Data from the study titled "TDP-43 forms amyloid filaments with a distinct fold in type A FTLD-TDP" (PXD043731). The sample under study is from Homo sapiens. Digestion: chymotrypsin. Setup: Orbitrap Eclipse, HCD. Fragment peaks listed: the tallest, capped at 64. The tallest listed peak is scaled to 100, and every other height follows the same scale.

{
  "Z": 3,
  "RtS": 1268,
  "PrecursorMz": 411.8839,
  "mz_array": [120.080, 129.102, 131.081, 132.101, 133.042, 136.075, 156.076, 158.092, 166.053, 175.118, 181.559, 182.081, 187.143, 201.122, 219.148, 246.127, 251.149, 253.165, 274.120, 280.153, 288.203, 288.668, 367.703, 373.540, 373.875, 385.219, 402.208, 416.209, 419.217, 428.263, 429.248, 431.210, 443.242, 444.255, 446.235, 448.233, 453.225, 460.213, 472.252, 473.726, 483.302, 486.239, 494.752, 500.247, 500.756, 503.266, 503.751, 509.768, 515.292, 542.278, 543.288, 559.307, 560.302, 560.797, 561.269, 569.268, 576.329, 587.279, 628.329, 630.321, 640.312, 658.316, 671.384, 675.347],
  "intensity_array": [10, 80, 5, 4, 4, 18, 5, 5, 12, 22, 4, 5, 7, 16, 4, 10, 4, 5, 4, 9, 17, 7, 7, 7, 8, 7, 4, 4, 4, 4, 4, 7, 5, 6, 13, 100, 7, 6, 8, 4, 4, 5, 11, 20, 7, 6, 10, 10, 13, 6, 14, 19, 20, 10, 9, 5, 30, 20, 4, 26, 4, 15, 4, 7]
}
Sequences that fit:
#1 DIRDSAKC[+57.0215]IR - 99%
Formula: C49H88N18O17S
Theoretical neutral mass: 1232.6296 Da
Error: +0.3 ppm
Intensity explained: 54%
Backbone bonds with an ion: 9 of 9
Observed mass: 1232.630 Da
Residues the ladder does not order: none
Peaks accounted for:
175.12 → y1
288.20 → y2
448.23 → y3
576.33 → y4
288.67 → y4^2+
367.70 → y6^2+
503.27 → y8^2+
373.54 → y9^3+
385.22 → b3
500.25 → b4
587.28 → b5
658.32 → b6
473.73 → b8^2+
158.09 → y1-NH3
431.21 → y3-NH3
559.31 → y4-NH3
280.15 → y4-NH3^2+
416.21 → y7-H2O^2+
494.75 → y8-NH3^2+
569.27 → b5-H2O
201.12 → a2
472.25 → a4
630.32 → a6
246.13 → internal-C[+57.0215]I-CO
274.12 → internal-C[+57.0215]I
133.04 → C(cam) immonium
373.88 → y9^3+ 13C